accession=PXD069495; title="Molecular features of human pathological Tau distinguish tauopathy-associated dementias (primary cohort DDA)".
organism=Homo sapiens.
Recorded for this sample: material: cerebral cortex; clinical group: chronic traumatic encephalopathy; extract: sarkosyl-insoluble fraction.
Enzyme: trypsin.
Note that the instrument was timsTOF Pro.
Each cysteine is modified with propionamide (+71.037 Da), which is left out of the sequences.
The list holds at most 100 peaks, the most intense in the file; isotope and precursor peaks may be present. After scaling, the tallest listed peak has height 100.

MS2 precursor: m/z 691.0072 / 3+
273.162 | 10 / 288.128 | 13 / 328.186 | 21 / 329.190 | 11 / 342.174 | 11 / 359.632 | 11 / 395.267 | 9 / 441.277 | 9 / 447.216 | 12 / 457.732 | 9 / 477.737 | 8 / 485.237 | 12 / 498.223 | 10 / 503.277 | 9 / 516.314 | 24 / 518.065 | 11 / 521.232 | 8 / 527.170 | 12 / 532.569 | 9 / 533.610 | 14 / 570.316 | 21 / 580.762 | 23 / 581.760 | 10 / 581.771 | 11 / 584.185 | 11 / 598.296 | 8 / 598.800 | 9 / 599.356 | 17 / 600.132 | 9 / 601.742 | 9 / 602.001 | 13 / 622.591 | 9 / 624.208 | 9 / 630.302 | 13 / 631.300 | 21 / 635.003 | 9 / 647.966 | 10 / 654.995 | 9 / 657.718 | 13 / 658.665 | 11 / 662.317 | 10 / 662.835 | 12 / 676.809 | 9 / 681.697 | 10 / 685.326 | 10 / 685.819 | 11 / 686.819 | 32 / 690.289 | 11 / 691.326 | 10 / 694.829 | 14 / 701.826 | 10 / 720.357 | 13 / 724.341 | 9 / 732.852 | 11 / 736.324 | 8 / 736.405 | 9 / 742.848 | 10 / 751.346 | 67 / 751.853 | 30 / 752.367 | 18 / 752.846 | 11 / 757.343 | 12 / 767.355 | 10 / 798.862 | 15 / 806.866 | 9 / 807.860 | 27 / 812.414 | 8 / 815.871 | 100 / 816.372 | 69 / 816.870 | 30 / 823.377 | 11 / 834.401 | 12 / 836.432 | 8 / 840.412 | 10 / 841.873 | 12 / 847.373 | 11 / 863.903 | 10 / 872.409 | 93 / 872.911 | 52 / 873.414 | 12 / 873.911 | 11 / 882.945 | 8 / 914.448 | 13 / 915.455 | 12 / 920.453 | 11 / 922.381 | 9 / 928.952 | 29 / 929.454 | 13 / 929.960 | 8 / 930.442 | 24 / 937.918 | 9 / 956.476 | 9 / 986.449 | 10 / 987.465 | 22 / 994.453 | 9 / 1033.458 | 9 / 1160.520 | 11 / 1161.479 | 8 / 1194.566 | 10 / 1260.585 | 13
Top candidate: VDILENQVMDNHM[Oxidation]ELVR (98%)
Modifications: oxidation on M13
Elemental formula: C86H143N25O30S2
Calculated monoisotopic mass: 2069.9874 Da
Precursor error: +6.0 ppm
Bond coverage: 8 of 16
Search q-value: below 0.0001
From protein: Glutathione S-transferase Mu 5 (GSTM5, P46439)
Observed mass: 2070.000 Da
Residues the ladder does not order: V1-D2, N6-Q7, M9-D10, N11-M13, E14-R17
Peak labels:
y4: 516.31
y7: 914.45
y7^2: 457.73
y9: 1160.52
y9^2: 580.76
y10^2: 630.30
y12^2: 751.35
y13^2: 815.87
y14^2: 872.41
y15^2: 928.95
b3: 328.19
b4: 441.28
b5: 570.32
b7: 812.41
y6-CH4SO: 736.41
y10-CH4SO^2: 598.30
y11-NH3^2: 685.82
y13-H2O^2: 806.87
y14-CH4SO^2: 840.41
y14-NH3^2: 863.90
p-NH3^3: 685.33
internal-NQV: 342.17
internal-LENQ: 485.24
b3 iso1: 329.19
y10-CH4SO^2 iso1: 598.80
y12^2 iso1: 751.85
y13^2 iso1: 816.37
y13^2 iso2: 816.87
y14^2 iso1: 872.91
y14^2 iso2: 873.41
y14^2 iso3: 873.91
y7 iso1: 915.46
y15^2 iso1: 929.45
y15^2 iso2: 929.96